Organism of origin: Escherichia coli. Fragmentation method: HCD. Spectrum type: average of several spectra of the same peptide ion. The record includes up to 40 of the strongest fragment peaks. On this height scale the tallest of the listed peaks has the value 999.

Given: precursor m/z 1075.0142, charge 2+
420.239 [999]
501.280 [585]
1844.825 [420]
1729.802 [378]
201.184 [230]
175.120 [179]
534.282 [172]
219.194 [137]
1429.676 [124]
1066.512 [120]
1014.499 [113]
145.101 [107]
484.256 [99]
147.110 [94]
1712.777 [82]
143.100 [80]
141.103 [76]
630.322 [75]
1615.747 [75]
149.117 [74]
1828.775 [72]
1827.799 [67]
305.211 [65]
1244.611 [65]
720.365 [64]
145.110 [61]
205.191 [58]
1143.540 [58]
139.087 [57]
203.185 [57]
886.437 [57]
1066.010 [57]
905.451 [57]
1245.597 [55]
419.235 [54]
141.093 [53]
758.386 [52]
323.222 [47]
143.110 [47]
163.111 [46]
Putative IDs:
1) [iTRAQ8plex]-N[Deamidated]NWGQTEQQQEPSAAR, probability 0.99
Modifications: an iTRAQ 8-plex tag on the N-terminus and deamidation on N1
Elemental formula: C82[13C]7H137N28[15N]O33
Theoretical neutral mass: 2148.0139 Da
Cleavages seen: 11 of 15
Order taken from the database: G4-Q5, P12-A15
Annotation:
420.239 → b1
501.280 → y5
1729.802 → y15
175.120 → y1
534.282 → b2
1429.676 → y13
1066.512 → precursor-NH3++
1014.499 → y9
484.256 → y5-NH3
1712.777 → y15-NH3
630.322 → y6
1615.747 → y14
305.211 → cleaved tag
1244.611 → y11
720.365 → b3
1143.540 → y10
886.437 → y8
1066.010 → precursor-H2O++
905.451 → b5
1245.597 → b8-H2O
758.386 → y7